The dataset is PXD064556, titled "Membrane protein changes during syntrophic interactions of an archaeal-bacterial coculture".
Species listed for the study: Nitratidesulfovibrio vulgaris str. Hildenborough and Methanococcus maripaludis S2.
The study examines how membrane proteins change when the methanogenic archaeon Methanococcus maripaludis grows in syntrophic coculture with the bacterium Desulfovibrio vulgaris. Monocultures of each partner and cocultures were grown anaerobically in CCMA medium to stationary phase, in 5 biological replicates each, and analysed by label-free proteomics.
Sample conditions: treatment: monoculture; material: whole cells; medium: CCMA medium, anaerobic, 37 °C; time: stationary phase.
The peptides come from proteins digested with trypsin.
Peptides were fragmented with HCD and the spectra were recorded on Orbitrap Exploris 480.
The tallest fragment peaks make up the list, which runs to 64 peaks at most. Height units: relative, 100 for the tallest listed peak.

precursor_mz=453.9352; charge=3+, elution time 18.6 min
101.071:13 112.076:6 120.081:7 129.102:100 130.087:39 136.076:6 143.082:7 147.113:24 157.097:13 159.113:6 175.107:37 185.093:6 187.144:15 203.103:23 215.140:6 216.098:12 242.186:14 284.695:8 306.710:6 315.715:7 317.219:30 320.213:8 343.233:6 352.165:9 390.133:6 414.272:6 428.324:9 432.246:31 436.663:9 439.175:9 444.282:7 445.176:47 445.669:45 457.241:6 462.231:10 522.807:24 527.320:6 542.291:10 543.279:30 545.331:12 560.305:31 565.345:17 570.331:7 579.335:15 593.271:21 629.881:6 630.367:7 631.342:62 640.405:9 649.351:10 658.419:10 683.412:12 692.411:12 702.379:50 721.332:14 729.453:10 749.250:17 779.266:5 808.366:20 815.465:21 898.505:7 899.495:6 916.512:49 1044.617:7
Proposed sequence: TTIKTLAAQDGLK, 99%
Modified residues: none; Molecular formula: C59H106N16O20; Calculated mass: 1358.7769 Da; Matched intensity: 64%; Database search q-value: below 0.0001
Annotation: 147.113: y1+, 317.219: y3+, 159.113: y3++, 432.246: y4+, 560.305: y5+, 631.342: y6+, 702.379: y7+, 815.465: y8+, 916.512: y9+, 1044.617: y10+, 522.807: y10++, 203.103: b2+, 444.282: b4+, 545.331: b5+, 658.419: b6+, 729.453: b7+, 129.102: y1-H2O+, 130.087: y1-NH3+, 242.186: y2-H2O+, 542.291: y5-H2O+, 543.279: y5-NH3+, 898.505: y9-H2O+, 185.093: b2-H2O+, 527.320: b5-H2O+, 640.405: b6-H2O+, 175.107: a2+, 143.082: internal AA, 187.144: internal TI-CO, 215.140: internal TI, 343.233: internal TIK, 414.272: internal KTLA, 101.071: immonium Q